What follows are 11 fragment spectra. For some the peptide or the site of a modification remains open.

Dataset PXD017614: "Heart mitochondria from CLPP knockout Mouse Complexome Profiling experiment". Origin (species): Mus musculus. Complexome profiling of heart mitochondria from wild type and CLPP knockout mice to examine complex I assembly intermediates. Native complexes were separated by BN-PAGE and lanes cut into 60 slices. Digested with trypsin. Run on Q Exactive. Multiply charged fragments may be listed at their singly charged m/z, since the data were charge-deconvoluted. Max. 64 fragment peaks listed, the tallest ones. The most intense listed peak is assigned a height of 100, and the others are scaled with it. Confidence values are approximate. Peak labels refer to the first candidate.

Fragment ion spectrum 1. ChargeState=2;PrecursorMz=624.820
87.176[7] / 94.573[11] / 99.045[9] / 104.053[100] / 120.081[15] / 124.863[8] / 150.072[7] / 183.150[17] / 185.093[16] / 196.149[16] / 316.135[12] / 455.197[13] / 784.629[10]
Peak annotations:
b2: 185.093
b3: 316.135
imm(M): 104.053
Proposed sequence: (+42.01)-AAMLGDAIM(+15.99)VAK
How sure: 0.60
Precursor neutral mass: 1247.625 Da

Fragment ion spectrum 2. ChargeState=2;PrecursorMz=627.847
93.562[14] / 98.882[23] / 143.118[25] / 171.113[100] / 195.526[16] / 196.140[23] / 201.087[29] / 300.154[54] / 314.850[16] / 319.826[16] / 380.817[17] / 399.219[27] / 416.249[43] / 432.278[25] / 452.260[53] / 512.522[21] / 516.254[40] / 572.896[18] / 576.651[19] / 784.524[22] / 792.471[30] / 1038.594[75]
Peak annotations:
y4: 516.254
b2: 171.113
b3: 300.154
b4: 399.219
y4-CH4SO: 452.260
y7-CH4SO: 792.471
a2: 143.118
Proposed sequence: VAEVLQVPPM(+15.99)R
How sure: 0.90
Mods: oxidation on M10
Elemental formula: C55H95N15O16S
Calculated monoisotopic mass: 1253.6802 Da
Precursor neutral mass: 1253.679 Da

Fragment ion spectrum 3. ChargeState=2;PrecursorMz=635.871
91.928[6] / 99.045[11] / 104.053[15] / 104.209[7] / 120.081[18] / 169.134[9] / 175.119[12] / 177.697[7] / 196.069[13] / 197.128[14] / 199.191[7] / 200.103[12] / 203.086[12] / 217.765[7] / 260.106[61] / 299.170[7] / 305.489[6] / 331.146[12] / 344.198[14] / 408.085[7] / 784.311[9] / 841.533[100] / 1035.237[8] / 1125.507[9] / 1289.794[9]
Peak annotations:
y1: 175.119
y7: 841.533
b2: 203.086
b3: 260.106
b4: 331.146
internal-VP-CO: 169.134
internal-VP: 197.128
internal-AGA: 200.103
internal-AGAV: 299.170
internal-PVF: 344.198
imm(M): 104.053
imm(F): 120.081
Proposed sequence: MAGAVPVFIPLR
How sure: 0.90
Mods: none
Elemental formula: C60H99N15O13S
Calculated monoisotopic mass: 1269.7267 Da
Precursor neutral mass: 1269.727 Da

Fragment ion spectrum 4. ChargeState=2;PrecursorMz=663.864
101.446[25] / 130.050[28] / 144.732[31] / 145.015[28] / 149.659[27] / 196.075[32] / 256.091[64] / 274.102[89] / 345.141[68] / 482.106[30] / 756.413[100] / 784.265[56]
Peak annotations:
y6: 756.413
b1: 130.050
b3: 274.102
b4: 345.141
b3-H2O: 256.091
Proposed sequence: (+42.01)-SSGALLPKPQMR
How sure: 0.90
Mods: acetylation on the N-terminus
Elemental formula: C57H99N17O17S
Calculated monoisotopic mass: 1325.7126 Da
Precursor neutral mass: 1325.713 Da

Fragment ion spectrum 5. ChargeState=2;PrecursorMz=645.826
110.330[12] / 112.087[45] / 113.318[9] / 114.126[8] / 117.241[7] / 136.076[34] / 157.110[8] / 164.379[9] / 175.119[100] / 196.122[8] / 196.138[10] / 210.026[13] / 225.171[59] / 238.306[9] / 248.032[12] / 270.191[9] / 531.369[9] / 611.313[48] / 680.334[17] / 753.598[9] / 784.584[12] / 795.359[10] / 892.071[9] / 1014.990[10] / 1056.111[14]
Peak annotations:
y1: 175.119
y5: 680.334
y6: 795.359
b2: 270.191
b5: 611.313
y1-H2O: 157.110
imm(R-NH3): 112.087
imm(Y): 136.076
Proposed sequence: RLPEDLYNDR
How sure: 0.90
Mods: none
Elemental formula: C55H87N17O19
Calculated monoisotopic mass: 1289.6364 Da
Precursor neutral mass: 1289.637 Da

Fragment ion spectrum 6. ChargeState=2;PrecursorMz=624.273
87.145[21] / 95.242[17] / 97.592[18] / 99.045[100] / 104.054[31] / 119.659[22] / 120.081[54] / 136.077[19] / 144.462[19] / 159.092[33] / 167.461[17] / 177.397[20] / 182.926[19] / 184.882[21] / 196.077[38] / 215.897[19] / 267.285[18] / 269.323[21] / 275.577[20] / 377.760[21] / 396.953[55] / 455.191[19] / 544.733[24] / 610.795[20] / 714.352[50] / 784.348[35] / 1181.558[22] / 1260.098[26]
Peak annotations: none
Proposed sequence: none found
Precursor neutral mass: 1246.531 Da

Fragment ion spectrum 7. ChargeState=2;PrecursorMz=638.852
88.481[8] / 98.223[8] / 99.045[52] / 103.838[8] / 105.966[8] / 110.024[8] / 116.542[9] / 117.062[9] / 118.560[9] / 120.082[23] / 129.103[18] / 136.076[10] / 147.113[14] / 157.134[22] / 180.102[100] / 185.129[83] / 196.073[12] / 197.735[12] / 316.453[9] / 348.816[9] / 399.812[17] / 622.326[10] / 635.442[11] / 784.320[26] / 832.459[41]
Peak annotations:
y1: 147.113
y5: 622.326
y7: 832.459
b2: 185.129
y1-H2O: 129.103
a2: 157.134
imm(F): 120.082
Proposed sequence: IALM(+15.99)PLFQAEK
How sure: 0.85
Mods: oxidation on M4
Elemental formula: C59H97N13O16S
Calculated monoisotopic mass: 1275.6897 Da
Precursor neutral mass: 1275.689 Da

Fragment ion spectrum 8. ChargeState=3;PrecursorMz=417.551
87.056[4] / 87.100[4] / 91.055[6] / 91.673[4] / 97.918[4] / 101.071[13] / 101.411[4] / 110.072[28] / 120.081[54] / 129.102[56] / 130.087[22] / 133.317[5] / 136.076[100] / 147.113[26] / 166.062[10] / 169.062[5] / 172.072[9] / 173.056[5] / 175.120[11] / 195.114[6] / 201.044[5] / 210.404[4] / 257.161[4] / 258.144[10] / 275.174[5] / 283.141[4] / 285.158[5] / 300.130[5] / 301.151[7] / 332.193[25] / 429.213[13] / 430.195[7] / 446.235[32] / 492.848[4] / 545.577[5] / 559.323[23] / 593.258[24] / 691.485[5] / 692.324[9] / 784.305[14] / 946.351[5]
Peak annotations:
y1: 147.113
y2: 275.174
y3: 332.193
y4: 446.235
y5: 559.323
b3: 301.151
b4: 430.195
b5: 593.258
b6: 692.324
y1-H2O: 129.102
y1-NH3: 130.087
y2-H2O: 257.161
y2-NH3: 258.144
y4-NH3: 429.213
b3-H2O: 283.141
internal-NG: 172.072
internal-GD: 173.056
internal-ING: 285.158
internal-NGQ: 300.130
imm(N): 87.056
imm(Q): 101.071
imm(Y): 136.076
Proposed sequence: KGDEYVINGQK
How sure: 0.99
Mods: none
Elemental formula: C54H87N15O19
Calculated monoisotopic mass: 1249.6303 Da
Precursor neutral mass: 1249.631 Da

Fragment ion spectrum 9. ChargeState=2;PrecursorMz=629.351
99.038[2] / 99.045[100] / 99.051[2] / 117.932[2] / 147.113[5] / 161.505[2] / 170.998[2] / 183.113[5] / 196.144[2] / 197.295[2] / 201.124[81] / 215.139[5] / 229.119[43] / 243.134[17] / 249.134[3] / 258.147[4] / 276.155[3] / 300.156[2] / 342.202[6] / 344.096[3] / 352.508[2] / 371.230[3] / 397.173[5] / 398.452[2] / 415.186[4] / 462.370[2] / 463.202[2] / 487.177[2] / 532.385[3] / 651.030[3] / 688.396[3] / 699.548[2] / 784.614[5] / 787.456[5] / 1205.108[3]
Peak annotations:
y1: 147.113
y2: 276.155
y7: 787.456
b2: 229.119
b3: 342.202
y2-H2O: 258.147
y3-H2O: 371.230
a2: 201.124
internal-LE-CO: 215.139
internal-LE: 243.134
internal-EVA: 300.156
Proposed sequence: DLLEVADILEK
How sure: 0.95
Mods: none
Elemental formula: C56H96N12O20
Calculated monoisotopic mass: 1256.6864 Da
Precursor neutral mass: 1256.687 Da

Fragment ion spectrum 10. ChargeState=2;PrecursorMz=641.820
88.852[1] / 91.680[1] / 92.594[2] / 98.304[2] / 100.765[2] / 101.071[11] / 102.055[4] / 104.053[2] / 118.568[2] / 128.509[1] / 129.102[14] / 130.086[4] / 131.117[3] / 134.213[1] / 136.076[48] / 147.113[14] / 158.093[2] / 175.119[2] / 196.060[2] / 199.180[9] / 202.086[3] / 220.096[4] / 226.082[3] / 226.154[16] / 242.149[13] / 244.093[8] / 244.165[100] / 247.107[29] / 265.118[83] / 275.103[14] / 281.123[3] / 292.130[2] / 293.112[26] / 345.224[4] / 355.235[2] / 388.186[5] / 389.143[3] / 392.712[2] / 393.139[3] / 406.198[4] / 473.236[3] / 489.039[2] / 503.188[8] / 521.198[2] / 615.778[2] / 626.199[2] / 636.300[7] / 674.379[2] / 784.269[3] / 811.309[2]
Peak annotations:
y1: 147.113
y2: 244.165
y4: 473.236
y5: 636.300
b2: 293.112
b3: 406.198
y1-H2O: 129.102
y1-NH3: 130.086
y2-H2O: 226.154
b2-H2O: 275.103
b3-H2O: 388.186
a1: 102.055
a2: 265.118
internal-LQ: 242.149
internal-QY: 292.130
internal-LLQ: 355.235
internal-YND: 393.139
internal-QYND: 521.198
imm(Q): 101.071
imm(Y): 136.076
Proposed sequence: EYLLQYNDPK
How sure: 0.90
Mods: none
Elemental formula: C59H87N13O19
Calculated monoisotopic mass: 1281.6241 Da
Precursor neutral mass: 1281.625 Da

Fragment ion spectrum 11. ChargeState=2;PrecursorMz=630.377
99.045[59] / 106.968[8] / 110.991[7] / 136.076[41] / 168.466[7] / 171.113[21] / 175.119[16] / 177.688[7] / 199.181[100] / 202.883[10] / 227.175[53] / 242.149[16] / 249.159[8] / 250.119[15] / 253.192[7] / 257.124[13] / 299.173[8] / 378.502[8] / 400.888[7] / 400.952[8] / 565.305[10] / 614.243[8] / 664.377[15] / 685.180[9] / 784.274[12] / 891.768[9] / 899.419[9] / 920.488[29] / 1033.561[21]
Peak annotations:
y1: 175.119
y5: 565.305
y6: 664.377
y10: 920.488
y11: 1033.561
b2: 227.175
a2: 199.181
internal-LG: 171.113
internal-LGA: 242.149
internal-GAGA: 257.124
imm(Y): 136.076
Proposed sequence: LLLGAGAVAYGVR
How sure: 0.90
Mods: none
Elemental formula: C58H98N16O15
Calculated monoisotopic mass: 1258.7398 Da
Precursor neutral mass: 1258.739 Da